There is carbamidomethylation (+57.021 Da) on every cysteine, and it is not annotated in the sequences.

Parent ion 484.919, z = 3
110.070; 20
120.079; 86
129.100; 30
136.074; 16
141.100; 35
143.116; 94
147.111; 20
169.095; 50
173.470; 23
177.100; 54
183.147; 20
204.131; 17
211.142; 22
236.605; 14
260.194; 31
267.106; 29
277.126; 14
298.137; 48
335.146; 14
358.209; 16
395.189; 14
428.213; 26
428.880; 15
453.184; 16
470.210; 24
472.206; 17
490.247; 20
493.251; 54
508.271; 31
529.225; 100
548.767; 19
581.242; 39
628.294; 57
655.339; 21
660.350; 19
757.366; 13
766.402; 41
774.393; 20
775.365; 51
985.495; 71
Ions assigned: 335.15 (y(2)), 472.21 (y(3)), 236.61 (y(3)(2+)), 529.23 (y(4)), 628.29 (y(5)), 775.37 (y(6)), 985.50 (y(8)), 493.25 (y(8)(2+)), 428.21 (y(11)(3+)), 548.77 (y(9)-H2O(2+)), 143.12 (a(2)), 141.10 (internal PA-CO), 169.10 (internal PA), 183.15 (internal IP-CO), 211.14 (internal IP), 298.14 (internal PAE), 358.21 (internal PLF), 395.19 (internal PAEP), 508.27 (internal PAEPL), 655.34 (internal PAEPLF), 110.07 (H immonium), 120.08 (F immonium)
Possible peptides:
* GIPAEPLFVGHCR [high, 99%]
Modifications: only the fixed ones | Chemical formula: C65H101N19O17S | Calculated monoisotopic mass: 1451.7344 Da | Explained intensity: 67% | Bond coverage: 7 of 12

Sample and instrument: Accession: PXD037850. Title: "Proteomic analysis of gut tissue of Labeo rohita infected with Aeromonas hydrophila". Biological source: Labeo rohita. The sample: material: intestine tissue; treatment: vehicle (PBS injection); time: 48 hours post infection. Proteins were proteolysed with trypsin. Note that the data were acquired on Orbitrap Fusion with HCD fragmentation.